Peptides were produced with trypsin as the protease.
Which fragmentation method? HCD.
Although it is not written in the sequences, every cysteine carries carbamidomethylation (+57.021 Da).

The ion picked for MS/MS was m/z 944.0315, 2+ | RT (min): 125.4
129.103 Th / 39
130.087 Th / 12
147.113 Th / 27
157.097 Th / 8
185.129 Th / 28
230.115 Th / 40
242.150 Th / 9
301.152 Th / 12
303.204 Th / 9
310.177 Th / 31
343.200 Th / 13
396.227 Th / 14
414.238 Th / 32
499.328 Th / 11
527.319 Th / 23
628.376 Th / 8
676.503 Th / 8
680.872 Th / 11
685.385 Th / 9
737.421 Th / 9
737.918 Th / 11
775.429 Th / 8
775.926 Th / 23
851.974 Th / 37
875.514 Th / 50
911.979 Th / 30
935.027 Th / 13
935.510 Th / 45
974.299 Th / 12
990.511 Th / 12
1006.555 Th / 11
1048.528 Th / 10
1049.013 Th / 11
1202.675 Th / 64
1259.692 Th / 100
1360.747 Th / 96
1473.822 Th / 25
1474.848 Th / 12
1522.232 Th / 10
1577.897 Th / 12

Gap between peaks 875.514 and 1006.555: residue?
The separation is 131.041, consistent with methionine (M) at residue mass 131.040.

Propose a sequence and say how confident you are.
LATQLTGPVMPVRNVYK [very high, 99%]

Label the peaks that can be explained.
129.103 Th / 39 [y_1-H2O]
130.087 Th / 12 [y_1-NH3]
147.113 Th / 27 [y_1]
157.097 Th / 8 [unknown]
185.129 Th / 28 [b_2]
230.115 Th / 40 [internal-TQ]
242.150 Th / 9 [internal-QL]
301.152 Th / 12 [internal-ATQ]
303.204 Th / 9 [unknown]
310.177 Th / 31 [y_2]
343.200 Th / 13 [internal-TQL]
396.227 Th / 14 [b_4-H2O]
414.238 Th / 32 [b_4]
499.328 Th / 11 [a_5]
527.319 Th / 23 [b_5]
628.376 Th / 8 [b_6]
676.503 Th / 8 [unknown]
680.872 Th / 11 [y_12++]
685.385 Th / 9 [b_7]
737.421 Th / 9 [y_13++]
737.918 Th / 11 [y_13++ isotope]
775.429 Th / 8 [unknown]
775.926 Th / 23 [unknown]
851.974 Th / 37 [y_15++]
875.514 Th / 50 [y_7]
911.979 Th / 30 [unknown]
935.027 Th / 13 [precursor-H2O++]
935.510 Th / 45 [precursor-NH3++]
974.299 Th / 12 [unknown]
990.511 Th / 12 [unknown]
1006.555 Th / 11 [y_8]
1048.528 Th / 10 [unknown]
1049.013 Th / 11 [unknown]
1202.675 Th / 64 [y_10]
1259.692 Th / 100 [y_11]
1360.747 Th / 96 [y_12]
1473.822 Th / 25 [y_13]
1474.848 Th / 12 [unknown]
1522.232 Th / 10 [unknown]
1577.897 Th / 12 [b_15]

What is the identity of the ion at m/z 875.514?
Assignment for m/z 875.514: y_7, i.e. the last 7 residues (PVRNVYK), charge 1+.

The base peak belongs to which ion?
mz=1259.692; ion=y_11; description=the last 11 residues (GPVMPVRNVYK), charge 1+

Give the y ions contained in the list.
y1, y2, y7, y8, y10, y11, y12, y13 and y15.